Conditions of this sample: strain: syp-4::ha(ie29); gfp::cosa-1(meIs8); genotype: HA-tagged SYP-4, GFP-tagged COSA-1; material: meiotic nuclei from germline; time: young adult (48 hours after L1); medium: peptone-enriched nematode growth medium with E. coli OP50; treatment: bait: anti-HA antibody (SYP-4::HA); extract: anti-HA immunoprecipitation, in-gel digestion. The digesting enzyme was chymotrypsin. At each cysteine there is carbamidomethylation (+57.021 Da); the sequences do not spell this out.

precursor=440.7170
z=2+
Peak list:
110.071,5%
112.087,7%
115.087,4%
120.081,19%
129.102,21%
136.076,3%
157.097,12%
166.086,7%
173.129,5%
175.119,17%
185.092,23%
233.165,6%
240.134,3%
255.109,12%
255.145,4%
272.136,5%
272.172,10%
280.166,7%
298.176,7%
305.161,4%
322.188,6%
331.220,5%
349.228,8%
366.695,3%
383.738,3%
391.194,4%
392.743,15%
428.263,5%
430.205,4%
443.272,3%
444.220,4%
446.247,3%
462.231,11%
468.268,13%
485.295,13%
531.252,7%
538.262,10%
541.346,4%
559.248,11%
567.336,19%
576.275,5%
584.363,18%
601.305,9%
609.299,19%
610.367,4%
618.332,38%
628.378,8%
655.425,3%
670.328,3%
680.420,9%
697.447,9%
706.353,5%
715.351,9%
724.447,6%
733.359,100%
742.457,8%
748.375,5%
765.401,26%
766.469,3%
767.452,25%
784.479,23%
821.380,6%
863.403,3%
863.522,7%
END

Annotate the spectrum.
- Imm-R-NH3, 112.087
- Imm-F, 120.081
- y1, 166.086
- b2-NH3, 255.109
- b2, 272.136
- y2-NH3, 305.161
- y2, 322.188
- b4, 430.205
- a5, 531.252
- y4, 538.262
- b5, 559.248
- y5, 609.299
- b6, 715.351
- y6-NH3, 748.375
- y6, 765.401

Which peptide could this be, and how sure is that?
DRASERF
Estimated probability: 99%
Runners-up: none close

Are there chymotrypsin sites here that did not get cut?
Missed sites: 0.